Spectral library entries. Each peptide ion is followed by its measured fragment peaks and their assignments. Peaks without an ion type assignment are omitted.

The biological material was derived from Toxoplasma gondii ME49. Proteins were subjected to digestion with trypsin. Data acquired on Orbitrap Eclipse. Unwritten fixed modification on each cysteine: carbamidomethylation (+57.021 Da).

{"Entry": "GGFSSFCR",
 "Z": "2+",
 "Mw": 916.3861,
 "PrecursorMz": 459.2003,
 "mz": [87.055, 120.080, 133.043, 158.092, 175.119, 207.112, 235.107, 262.115, 318.122, 335.150, 465.192, 482.217, 569.250, 638.271, 656.281, 803.351],
 "intensity": [36, 999, 25, 29, 112, 56, 33, 22, 43, 40, 21, 137, 371, 25, 754, 40],
 "assignment": ["a2", "F immonium", "C(cam) immonium", "y1-NH3", "y1", "int(FS-CO)", "int(FS)", "b3", "y2-NH3", "y2", "y3-NH3", "y3", "y4", "y5-H2O", "y5", "y6"]}
ID confidence: near certain

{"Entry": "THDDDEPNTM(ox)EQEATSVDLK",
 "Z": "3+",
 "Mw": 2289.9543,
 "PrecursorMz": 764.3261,
 "mz": [147.112, 212.102, 239.114, 258.110, 260.197, 295.139, 313.149, 354.139, 375.224, 474.294, 486.753, 504.189, 513.196, 561.326, 584.194, 662.372, 685.246, 695.228, 713.239, 733.410, 780.871, 789.875, 844.452, 862.454, 924.330, 973.484, 990.514, 1007.378, 1025.385, 1101.537, 1119.555, 1172.428, 1266.596, 1301.469],
 "intensity": [145, 196, 331, 78, 307, 115, 81, 99, 204, 89, 103, 235, 149, 275, 243, 358, 92, 168, 999, 617, 85, 105, 99, 572, 303, 144, 340, 195, 108, 100, 443, 91, 195, 89],
 "assignment": ["y1", "int(PN)", "b2", "int(EQ)", "y2", "int(PNT-H2O)", "int(PNT)", "b3", "y3", "y4", "y9-H2O^2+", "b9-H2O^2+", "b9^2+", "y5", "b5", "y6", "a6", "b6-H2O", "b6", "y7", "y14-H2O^2+", "y14^2+", "y8-H2O", "y8", "b8", "y9-NH3", "y9", "b9-H2O", "b9", "y10-H2O", "y10", "b10", "y11", "b11"]}
ID confidence: near certain

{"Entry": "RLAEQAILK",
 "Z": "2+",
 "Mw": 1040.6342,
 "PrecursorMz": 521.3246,
 "mz": [84.044, 84.080, 86.096, 101.070, 129.102, 130.086, 147.112, 242.188, 260.197, 299.669, 335.188, 341.233, 373.281, 470.271, 512.808, 598.331, 641.373, 652.337, 669.368, 754.458, 765.428, 782.453, 867.540, 895.537],
 "intensity": [89, 300, 773, 31, 373, 271, 465, 43, 424, 136, 174, 32, 47, 83, 46, 288, 206, 55, 999, 479, 53, 906, 297, 380],
 "assignment": ["E-H2O immonium", "K-NH3 immonium", "L/I immonium", "Q immonium", "y1-H2O", "y1-NH3", "y1", "y2-H2O", "y2", "b5^2+", "b6^2+", "b3", "y3", "b4", "p-NH3^2+", "b5", "a6", "b6-NH3", "b6", "a7", "b7-NH3", "b7", "a8", "b8"]}
ID confidence: near certain

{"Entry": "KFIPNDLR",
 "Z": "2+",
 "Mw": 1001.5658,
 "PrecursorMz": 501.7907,
 "mz": [84.080, 86.096, 101.107, 120.080, 158.092, 175.119, 258.160, 271.176, 276.171, 288.203, 307.666, 327.130, 361.260, 371.244, 372.228, 389.255, 403.230, 440.214, 493.278, 517.271, 597.299, 614.326, 710.389, 715.377, 727.409, 874.477],
 "intensity": [480, 209, 60, 40, 22, 108, 53, 18, 85, 506, 33, 66, 55, 156, 41, 157, 15, 32, 38, 25, 76, 999, 17, 67, 399, 440],
 "assignment": ["K-NH3 immonium", "L/I immonium", "a1", "F immonium", "y1-NH3", "y1", "b2-H2O", "y2-NH3", "b2", "y2", "y5^2+", "int(PND)", "a3", "b3-H2O", "b3-NH3", "b3", "y3", "int(IPND)", "p-NH3^2+", "y4", "y5-NH3", "y5", "y6-NH3", "b6", "y6", "y7"]}
ID confidence: near certain

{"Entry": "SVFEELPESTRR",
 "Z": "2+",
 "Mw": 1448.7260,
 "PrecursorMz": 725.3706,
 "mz": [112.086, 120.080, 158.091, 159.112, 175.118, 187.107, 249.122, 277.117, 334.176, 373.198, 406.159, 429.742, 445.207, 463.218, 494.263, 519.297, 574.248, 592.262, 623.809, 632.316, 716.362, 716.854, 727.380, 728.365, 745.391, 841.441, 858.478, 970.487, 987.522, 1099.531, 1116.543, 1246.593, 1263.608, 1275.608],
 "intensity": [140, 686, 124, 526, 671, 371, 153, 431, 223, 256, 518, 494, 115, 118, 454, 255, 176, 224, 143, 820, 356, 428, 181, 999, 867, 309, 208, 343, 203, 238, 157, 234, 169, 279],
 "assignment": ["R-NH3 immonium", "F immonium", "y1-NH3", "a2", "y1", "b2", "int(FE-CO)", "int(FE)", "b3", "y6^2+", "int(FEE)", "y7^2+", "b4-H2O", "b4", "y8^2+", "y4", "b5-H2O", "b5", "y10-NH3^2+", "y10^2+", "p-H2O^2+", "p-NH3^2+", "y6-H2O", "y6-NH3", "y6", "y7-NH3", "y7", "y8-NH3", "y8", "y9-NH3", "y9", "y10-NH3", "y10", "b11"]}
ID confidence: near certain